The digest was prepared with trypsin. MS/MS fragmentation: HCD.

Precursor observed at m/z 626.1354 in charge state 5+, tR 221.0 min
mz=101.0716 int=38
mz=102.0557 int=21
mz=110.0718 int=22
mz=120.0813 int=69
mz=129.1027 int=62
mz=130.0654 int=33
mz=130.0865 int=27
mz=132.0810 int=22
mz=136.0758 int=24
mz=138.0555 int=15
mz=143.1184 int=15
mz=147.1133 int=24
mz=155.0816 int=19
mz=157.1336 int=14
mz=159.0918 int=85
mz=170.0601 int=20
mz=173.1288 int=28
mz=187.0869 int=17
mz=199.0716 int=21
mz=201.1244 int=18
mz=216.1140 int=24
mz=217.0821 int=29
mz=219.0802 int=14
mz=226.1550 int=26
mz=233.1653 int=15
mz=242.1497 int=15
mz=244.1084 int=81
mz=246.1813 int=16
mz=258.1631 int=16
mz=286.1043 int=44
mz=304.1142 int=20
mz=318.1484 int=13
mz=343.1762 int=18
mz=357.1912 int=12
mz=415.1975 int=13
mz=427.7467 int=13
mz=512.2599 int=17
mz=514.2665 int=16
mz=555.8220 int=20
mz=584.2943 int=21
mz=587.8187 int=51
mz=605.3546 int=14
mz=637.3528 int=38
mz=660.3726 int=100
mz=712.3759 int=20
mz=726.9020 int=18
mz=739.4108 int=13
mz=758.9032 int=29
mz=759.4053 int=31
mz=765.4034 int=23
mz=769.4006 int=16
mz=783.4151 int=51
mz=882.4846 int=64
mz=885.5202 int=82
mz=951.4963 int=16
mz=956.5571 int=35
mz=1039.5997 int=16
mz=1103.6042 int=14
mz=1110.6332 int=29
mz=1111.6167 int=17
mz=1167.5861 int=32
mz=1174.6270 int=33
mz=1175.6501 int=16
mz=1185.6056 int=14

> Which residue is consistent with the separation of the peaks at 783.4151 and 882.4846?
Subtraction gives 99.0695, which matches the residue mass of valine (V) (99.0684).

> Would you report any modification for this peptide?
Yes, the peptide bears oxidation on M20.

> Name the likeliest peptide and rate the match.
LFNHLSAVSESIQALGWVAM(+15.99)APKPGPYVK (99%)

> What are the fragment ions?
* 101.0716 = Imm-Q
* 102.0557 = Imm-E
* 110.0718 = Imm-H
* 120.0813 = Imm-F
* 129.1027 = y1-H2O
* 130.0865 = y1-NH3
* 136.0758 = Imm-Y
* 147.1133 = y1
* 155.0816 = int. PG
* 159.0918 = Imm-W
* 173.1288 = int. LS-CO
* 199.0716 = int. SE-H2O
* 201.1244 = int. LS
* 216.1140 = int. GW-CO
* 217.0821 = int. SE
* 219.0802 = int. AM(+15.99)
* 226.1550 = int. PK
* 233.1653 = a2
* 242.1497 = int. IQ
* 244.1084 = int. GW
* 246.1813 = y2
* 286.1043 = int. SES-H2O
* 304.1142 = int. SES
* 318.1484 = int. VAM(+15.99)
* 343.1762 = int. GWV
* 357.1912 = b3-H2O
* 415.1975 = int. PGPY
* 512.2599 = b4
* 514.2665 = int. PGPYV
* 555.8220 = y11-CH4SO++
* 584.2943 = b11-H2O++
* 587.8187 = y11++
* 605.3546 = y12-CH4SO++
* 637.3528 = y12++
* 660.3726 = y6
* 712.3759 = b6
* 726.9020 = y14-CH4SO++
* 758.9032 = y14++
* 759.4053 = y14++ iso1
* 765.4034 = b7-H2O
* 783.4151 = b7
* 882.4846 = b8
* 885.5202 = y8
* 956.5571 = y9
* 1039.5997 = y10-CH4SO
* 1110.6332 = y11-CH4SO
* 1167.5861 = b11-H2O
* 1174.6270 = y11

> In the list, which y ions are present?
y1, y2, y6, y8, y9, y11, y12 and y14.

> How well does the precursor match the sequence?
By calculation the m/z is 626.1347, which means an error of +1.1 ppm.